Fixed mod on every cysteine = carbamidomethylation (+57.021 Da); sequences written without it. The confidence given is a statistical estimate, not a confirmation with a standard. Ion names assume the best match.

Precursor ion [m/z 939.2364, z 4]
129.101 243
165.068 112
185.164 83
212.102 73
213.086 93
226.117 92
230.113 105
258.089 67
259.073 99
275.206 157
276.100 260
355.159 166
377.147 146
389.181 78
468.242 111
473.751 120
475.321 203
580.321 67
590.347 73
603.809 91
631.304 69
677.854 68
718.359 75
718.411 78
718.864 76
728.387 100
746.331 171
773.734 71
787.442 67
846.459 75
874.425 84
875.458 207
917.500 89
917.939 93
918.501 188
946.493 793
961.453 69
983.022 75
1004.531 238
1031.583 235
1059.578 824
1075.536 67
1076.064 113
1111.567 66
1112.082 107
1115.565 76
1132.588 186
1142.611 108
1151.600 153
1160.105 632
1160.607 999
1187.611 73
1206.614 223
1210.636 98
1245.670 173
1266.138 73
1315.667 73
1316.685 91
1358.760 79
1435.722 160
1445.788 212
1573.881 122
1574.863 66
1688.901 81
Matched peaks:
- 275.206: y2
- 475.321: y4
- 590.347: y5
- 718.411: y6
- 846.459: y7
- 917.500: y8
- 1004.531: y9
- 1132.588: y10
- 1245.670: y11
- 1358.760: y12
- 1445.788: y13
- 1573.881: y14
- 787.442: y14^2
- 1688.901: y15
- 983.022: y17^2
- 1076.064: y19^2
- 1111.567: y20^2
- 1160.105: y21^2
- 773.734: y21^3
- 1210.636: y22^2
- 728.387: b6
- 875.458: b7
- 946.493: b8
- 473.751: b8^2
- 1059.578: b9
- 1206.614: b10
- 603.809: b10^2
- 1435.722: b12
- 718.359: b12^2
- 129.101: y1-18
- 1115.565: y10-17
- 1151.600: y21-17^2
- 1266.138: y23-17^2
- 1142.611: b10-64
- 185.164: a2
- 918.501: a8
- 1031.583: a9
- 212.102: internal-QT-18
- 226.117: internal-PAG
- 230.113: internal-QT
- 276.100: internal-M(+15.99)Q
- 355.159: internal-PAGE
- 377.147: internal-M(+15.99)QT
- 389.181: internal-IM(+15.99)Q
- 468.242: internal-PAGEL
- 631.304: internal-PAGELY
- 718.864: b12^2 13C
- 1160.607: y21^2 13C
Top hit: LVTREEFAIM(+15.99)QTPAGELYDKSIIQSAQQDSIKK, confident
Elemental formula: C164H269N43O55S; Theoretical neutral mass: 3752.9295 Da; Error: -3.5 ppm; Explained intensity: 86%; Bond coverage: 23 of 32; Taxon: Homo sapiens; Order not fixed by the main ion series: L1-E6, G15-E16, L17-Y18, S30-I31

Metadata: This sample is of Homo sapiens origin. Recorded for this sample: clinical group: histologically normal; time: fetal; material: testis; extract: basic reversed-phase peptide fractionation; method: basic reversed-phase fractionation, LTQ Orbitrap Elite; fraction: 24. Proteins were subjected to digestion with trypsin. The fragments were produced by HCD.